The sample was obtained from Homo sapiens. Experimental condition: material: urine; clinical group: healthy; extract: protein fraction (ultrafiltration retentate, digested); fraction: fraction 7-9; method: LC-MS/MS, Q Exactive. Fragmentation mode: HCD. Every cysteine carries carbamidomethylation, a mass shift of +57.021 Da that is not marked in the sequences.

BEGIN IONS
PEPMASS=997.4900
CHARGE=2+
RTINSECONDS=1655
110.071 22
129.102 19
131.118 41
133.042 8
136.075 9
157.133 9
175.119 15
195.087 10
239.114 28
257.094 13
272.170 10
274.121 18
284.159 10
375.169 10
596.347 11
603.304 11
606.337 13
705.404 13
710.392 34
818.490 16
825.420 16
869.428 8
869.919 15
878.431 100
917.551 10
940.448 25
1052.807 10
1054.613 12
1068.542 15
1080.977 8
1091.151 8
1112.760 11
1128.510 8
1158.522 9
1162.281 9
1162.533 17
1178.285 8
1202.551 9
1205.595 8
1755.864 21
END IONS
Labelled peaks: 175.12 = y1 | 606.34 = y5 | 705.40 = y6 | 818.49 = y7 | 917.55 = y8 | 1054.61 = y9 | 1755.86 = y15 | 878.43 = y15^2 | 239.11 = b2 | 869.43 = y15-H2O^2 | 869.92 = y15-NH3^2 | 110.07 = imm. H | 133.04 = imm. C(cam)
Hits: {"THPSCNNEHVIVFNGIR": "very likely"}
PTMs: only the fixed ones
Matched intensity: 43%
Bond coverage: 7 of 16
Source protein: Cubilin (CUBN, O60494)
Taxon: Homo sapiens
Observed mass: 1992.965 Da
Residues whose order the peaks leave open: T1-H2, P3-E8, F13-I16